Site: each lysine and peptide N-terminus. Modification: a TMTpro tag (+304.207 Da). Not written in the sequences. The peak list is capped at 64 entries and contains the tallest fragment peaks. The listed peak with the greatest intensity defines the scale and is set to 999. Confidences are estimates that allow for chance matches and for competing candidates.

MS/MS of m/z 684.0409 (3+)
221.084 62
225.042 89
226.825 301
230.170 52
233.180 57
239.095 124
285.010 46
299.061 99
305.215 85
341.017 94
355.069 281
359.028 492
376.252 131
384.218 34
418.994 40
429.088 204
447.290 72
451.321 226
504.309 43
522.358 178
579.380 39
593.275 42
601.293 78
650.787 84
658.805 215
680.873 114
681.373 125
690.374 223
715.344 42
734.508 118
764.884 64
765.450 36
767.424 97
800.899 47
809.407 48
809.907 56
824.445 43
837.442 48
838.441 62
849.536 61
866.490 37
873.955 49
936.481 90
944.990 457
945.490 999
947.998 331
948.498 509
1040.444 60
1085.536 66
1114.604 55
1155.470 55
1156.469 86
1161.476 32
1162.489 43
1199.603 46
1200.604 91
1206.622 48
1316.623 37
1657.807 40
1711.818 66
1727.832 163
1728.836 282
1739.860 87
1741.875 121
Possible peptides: {"AAGADFVGADDLVAK + a sodium ion in place of a proton (+21.982 Da) (site open)": "probable"}
Source protein: Large ribosomal subunit protein uL1 (rplA, Q6MJ04)
Taxon: Bdellovibrio bacteriovorus
Precursor neutral mass: 2049.101 Da
Assigned peaks: 305.215 [whole tag], 376.252 [b1], 447.290 [b2], 451.321 [y1], 504.309 [b3], 522.358 [y2], 680.873 [y10++], 681.373 [y10++ iso1], 690.374 [b5], 734.508 [y4], 837.442 [b6], 849.536 [y5], 1114.604 [y8]

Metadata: Proteins were proteolysed with trypsin. The spectra were recorded on Orbitrap Fusion Lumos.